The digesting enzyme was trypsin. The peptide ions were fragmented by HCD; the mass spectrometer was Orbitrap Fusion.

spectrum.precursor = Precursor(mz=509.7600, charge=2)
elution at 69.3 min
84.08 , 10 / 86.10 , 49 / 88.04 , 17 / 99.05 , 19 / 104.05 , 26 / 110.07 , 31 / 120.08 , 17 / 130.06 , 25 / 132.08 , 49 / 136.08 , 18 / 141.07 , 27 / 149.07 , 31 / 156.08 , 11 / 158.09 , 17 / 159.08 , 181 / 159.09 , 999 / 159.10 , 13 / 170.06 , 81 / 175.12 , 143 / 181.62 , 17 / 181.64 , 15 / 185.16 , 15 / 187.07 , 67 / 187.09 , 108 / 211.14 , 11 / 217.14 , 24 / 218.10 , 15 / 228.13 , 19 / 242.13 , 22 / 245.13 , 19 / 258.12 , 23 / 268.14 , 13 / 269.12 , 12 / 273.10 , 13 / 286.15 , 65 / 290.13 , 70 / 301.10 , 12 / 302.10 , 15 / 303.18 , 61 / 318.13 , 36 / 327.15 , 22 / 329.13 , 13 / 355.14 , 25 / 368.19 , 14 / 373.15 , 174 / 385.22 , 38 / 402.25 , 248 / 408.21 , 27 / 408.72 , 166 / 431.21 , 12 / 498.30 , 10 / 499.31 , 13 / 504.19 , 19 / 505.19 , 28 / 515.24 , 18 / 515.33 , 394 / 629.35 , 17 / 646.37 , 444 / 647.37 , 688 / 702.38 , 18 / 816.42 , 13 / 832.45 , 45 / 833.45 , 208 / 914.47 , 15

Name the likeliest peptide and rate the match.
WADMQLVR
Certainty: probable, 85%
Not ruled out: WADMLQVR - unlikely, 15%
The order of two neighbouring residues is in doubt.

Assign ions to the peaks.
[(86.10, "imm L/I"), (88.04, "imm D"), (104.05, "imm M"), (158.09, "y1-NH3"), (159.08, "internal AD-CO"), (159.09, "imm W"), (175.12, "y1"), (187.07, "internal AD"), (258.12, "b2"), (355.14, "b3-H2O"), (373.15, "b3"), (498.30, "y4-NH3"), (504.19, "b4"), (515.33, "y4"), (629.35, "y5-NH3"), (646.37, "y5")]

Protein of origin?
Histone-lysine N-methyltransferase SUVR5 (SUVR5, O64827), residues 120 to 127; the same sequence is also encoded elsewhere (other genes: 3).

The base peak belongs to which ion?
The peak at m/z 159.09 is the ion imm W, which here means the immonium ion of tryptophan.